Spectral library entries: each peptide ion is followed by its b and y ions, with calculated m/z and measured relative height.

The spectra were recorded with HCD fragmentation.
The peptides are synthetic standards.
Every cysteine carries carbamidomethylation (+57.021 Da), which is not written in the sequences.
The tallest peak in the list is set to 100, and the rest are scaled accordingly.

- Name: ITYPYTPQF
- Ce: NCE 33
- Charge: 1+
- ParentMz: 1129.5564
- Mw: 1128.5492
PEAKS
	294.145 13 "y2"
	391.198 100 "y3"
	475.255 5 "b4"
	492.245 23 "y4"
	739.366 5 "b6"
	752.361 12 "y6"
	915.425 6 "y7"

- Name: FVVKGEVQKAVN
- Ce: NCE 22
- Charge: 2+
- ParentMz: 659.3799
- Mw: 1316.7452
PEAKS
	133.061 6 "y1"
	232.129 3 "y2"
	247.144 16 "b2"
	303.166 3 "y3"
	346.213 10 "b3"
	431.261 5 "y4"
	474.307 4 "b4"
	486.777 8 "y9^2"
	508.300 5 "b9^2"
	531.329 2 "b5"
	536.311 16 "y10^2"
	543.819 33 "b10^2"
	559.320 3 "y5"
	585.846 2 "y11^2"
	593.353 100 "b11^2"
	759.440 4 "b7"
	787.431 2 "y7"
	844.452 15 "y8"
	887.499 8 "b8"
	972.547 7 "y9"
	1015.594 5 "b9"
	1071.616 4 "y10"
	1086.631 2 "b10"

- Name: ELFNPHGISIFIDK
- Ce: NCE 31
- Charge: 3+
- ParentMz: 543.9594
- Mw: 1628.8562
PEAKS
	147.113 16 "y1"
	243.134 9 "b2"
	261.650 5 "y4^2"
	262.140 26 "y2"
	375.224 16 "y3"
	515.290 100 "y9^2"
	522.292 38 "y4"
	563.816 55 "y10^2"
	620.838 17 "y11^2"
	635.376 10 "y5"
	694.372 25 "y12^2"
	722.408 20 "y6"
	750.914 1 "y13^2"
	835.492 6 "y7"
	892.514 34 "y8"
	1029.573 8 "y9"
	1126.625 10 "y10"